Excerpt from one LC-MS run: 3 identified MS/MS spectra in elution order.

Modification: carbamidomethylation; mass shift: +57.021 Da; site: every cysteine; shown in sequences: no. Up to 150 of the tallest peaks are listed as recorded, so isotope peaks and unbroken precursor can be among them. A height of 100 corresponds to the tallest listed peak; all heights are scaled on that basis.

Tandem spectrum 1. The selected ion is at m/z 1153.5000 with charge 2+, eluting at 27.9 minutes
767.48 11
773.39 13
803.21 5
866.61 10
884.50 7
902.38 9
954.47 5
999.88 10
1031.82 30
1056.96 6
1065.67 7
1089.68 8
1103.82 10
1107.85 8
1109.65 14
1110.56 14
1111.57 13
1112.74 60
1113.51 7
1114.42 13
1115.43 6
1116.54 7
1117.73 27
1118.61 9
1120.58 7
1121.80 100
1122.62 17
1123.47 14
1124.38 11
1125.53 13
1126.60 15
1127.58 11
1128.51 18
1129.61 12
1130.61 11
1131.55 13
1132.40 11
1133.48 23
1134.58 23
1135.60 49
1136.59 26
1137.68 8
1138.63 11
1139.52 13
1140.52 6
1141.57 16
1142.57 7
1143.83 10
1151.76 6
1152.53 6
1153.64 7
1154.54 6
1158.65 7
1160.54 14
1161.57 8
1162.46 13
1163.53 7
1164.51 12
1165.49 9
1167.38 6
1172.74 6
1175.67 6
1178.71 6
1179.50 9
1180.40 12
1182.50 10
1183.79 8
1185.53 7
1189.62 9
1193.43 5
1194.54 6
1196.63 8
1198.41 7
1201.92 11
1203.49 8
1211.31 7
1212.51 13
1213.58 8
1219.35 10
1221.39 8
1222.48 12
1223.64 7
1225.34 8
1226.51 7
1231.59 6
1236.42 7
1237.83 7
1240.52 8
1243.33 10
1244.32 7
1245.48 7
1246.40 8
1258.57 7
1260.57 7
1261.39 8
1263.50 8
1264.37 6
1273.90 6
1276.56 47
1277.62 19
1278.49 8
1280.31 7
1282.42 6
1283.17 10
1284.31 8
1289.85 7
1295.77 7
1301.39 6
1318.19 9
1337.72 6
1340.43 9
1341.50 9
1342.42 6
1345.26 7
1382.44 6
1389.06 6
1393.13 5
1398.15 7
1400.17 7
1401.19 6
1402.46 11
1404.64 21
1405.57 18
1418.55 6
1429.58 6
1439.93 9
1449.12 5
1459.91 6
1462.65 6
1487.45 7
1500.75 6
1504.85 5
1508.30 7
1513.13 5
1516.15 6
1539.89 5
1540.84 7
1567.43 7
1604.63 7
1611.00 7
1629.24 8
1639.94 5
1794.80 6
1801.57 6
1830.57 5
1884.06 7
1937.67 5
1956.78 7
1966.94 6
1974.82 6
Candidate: EDAEEQTVKPGPEEAM(ox)SEEGK (confidence 90%)
Mass error: -2.1 ppm | Explained intensity: 13% | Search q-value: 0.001
Peak assignments:
| m/z | ion |
|---|---|
| 767.48 | y(7) |
| 884.50 | b(8)-H2O |
| 902.38 | b(8) |
| 1109.65 | b(10)-H2O |
| 1162.46 | y(11)-NH3 |
| 1163.53 | y(11)-NH3+i |
| 1179.50 | y(11) |
| 1258.57 | y(12)-H2O |
| 1263.50 | b(12)-H2O |
| 1264.37 | b(12)-H2O+i |
| 1276.56 | y(12) |
| 1277.62 | y(12)+i |
| 1404.64 | y(13) |
| 1405.57 | y(13)+i |
| 1956.78 | b(18)-NH3 |

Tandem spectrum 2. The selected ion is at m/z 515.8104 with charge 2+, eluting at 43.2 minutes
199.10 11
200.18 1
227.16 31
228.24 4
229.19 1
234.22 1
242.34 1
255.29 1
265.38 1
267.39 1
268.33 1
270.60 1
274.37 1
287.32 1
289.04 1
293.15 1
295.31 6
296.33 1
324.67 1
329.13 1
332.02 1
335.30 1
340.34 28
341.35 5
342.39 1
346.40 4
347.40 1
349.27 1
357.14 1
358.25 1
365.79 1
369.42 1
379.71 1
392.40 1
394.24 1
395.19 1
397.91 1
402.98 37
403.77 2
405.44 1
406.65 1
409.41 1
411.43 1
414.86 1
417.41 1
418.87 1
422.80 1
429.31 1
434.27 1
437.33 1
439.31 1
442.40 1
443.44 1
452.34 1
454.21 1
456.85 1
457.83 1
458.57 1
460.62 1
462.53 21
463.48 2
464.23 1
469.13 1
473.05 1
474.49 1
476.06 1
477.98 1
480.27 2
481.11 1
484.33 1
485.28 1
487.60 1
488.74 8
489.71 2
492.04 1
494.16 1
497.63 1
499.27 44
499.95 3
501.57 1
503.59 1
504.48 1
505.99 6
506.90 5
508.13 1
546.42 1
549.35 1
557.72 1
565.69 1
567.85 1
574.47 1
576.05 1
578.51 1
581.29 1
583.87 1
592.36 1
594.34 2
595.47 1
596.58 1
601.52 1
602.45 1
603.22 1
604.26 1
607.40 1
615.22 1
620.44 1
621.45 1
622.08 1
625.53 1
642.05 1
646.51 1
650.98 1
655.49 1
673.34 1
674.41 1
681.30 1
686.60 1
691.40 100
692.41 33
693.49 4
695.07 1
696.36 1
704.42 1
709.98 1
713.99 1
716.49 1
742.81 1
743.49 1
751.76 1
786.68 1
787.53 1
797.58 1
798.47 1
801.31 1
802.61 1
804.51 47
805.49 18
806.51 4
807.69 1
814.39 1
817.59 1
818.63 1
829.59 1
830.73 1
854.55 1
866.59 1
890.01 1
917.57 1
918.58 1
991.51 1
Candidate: LLLPSTATSK (confidence 90%)
Mass error: -0.7 ppm | Explained intensity: 65% | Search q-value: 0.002
Peak assignments:
| m/z | ion |
|---|---|
| 199.10 | a(2) |
| 227.16 | b(2) |
| 340.34 | b(3) |
| 346.40 | y(7)^2 |
| 402.98 | y(8)^2 |
| 691.40 | y(7) |
| 692.41 | y(7)+i |
| 804.51 | y(8) |
| 805.49 | y(8)+i |

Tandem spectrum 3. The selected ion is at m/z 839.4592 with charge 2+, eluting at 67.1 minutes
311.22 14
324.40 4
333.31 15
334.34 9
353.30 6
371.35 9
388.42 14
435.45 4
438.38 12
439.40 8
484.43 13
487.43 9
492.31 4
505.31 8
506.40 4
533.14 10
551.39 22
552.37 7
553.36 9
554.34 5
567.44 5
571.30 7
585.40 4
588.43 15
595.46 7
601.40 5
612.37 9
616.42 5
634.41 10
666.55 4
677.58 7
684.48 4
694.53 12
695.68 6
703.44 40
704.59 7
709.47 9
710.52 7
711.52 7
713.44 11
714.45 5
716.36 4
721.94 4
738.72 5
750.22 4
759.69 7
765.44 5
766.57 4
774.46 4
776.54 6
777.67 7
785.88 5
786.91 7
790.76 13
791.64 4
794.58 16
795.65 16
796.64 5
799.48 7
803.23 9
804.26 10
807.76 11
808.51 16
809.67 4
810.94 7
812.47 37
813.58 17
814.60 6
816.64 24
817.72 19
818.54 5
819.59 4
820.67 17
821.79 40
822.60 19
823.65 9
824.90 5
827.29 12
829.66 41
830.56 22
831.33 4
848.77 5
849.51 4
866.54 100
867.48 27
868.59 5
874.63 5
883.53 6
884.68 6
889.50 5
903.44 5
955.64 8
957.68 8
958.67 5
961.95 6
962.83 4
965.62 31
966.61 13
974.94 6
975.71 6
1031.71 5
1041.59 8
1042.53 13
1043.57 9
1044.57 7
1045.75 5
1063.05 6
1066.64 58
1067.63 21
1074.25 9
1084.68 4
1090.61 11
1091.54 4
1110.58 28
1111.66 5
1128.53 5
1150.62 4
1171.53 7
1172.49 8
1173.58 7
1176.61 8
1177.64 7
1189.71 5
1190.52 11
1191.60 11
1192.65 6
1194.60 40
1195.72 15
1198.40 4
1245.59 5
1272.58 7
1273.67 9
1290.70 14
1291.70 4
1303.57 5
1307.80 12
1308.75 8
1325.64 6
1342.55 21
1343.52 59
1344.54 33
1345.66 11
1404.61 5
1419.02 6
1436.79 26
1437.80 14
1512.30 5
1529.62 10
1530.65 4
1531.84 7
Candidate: LQELQTVYDTVLQK (confidence 99%)
Mass error: +3.2 ppm | Explained intensity: 38% | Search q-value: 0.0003
Peak assignments:
| m/z | ion |
|---|---|
| 353.30 | b(3)-H2O |
| 371.35 | b(3) or y(3)-NH3 |
| 388.42 | y(3) |
| 484.43 | b(4) |
| 487.43 | y(4) |
| 588.43 | y(5) |
| 612.37 | b(5) |
| 703.44 | y(6) |
| 704.59 | y(6)+i |
| 713.44 | b(6) |
| 714.45 | b(6)+i |
| 794.58 | b(7)-H2O |
| 812.47 | b(7) |
| 813.58 | b(7)+i |
| 849.51 | y(7)-NH3 |
| 866.54 | y(7) |
| 867.48 | y(7)+i |
| 965.62 | y(8) |
| 966.61 | y(8)+i |
| 1066.64 | y(9) |
| 1067.63 | y(9)+i |
| 1090.61 | b(9) |
| 1091.54 | b(9)+i |
| 1176.61 | y(10)-H2O |
| 1191.60 | b(10) |
| 1192.65 | b(10)+i |
| 1194.60 | y(10) |
| 1195.72 | y(10)+i |
| 1273.67 | b(11)-NH3 |
| 1290.70 | b(11) |
| 1291.70 | b(11)+i |
| 1307.80 | y(11) |
| 1308.75 | y(11)+i |
| 1436.79 | y(12) |
| 1437.80 | y(12)+i |
| 1531.84 | b(13) |

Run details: The sample was prepared from Mus musculus. The sample: run type: fraction series; material: brain; extract: whole proteome, in-gel tryptic digest; fraction: 1. Peptides were produced with trypsin as the protease. MS2 spectra: CID, acquired on LTQ Orbitrap. MS2 resolution: low (0.5 m/z tolerance).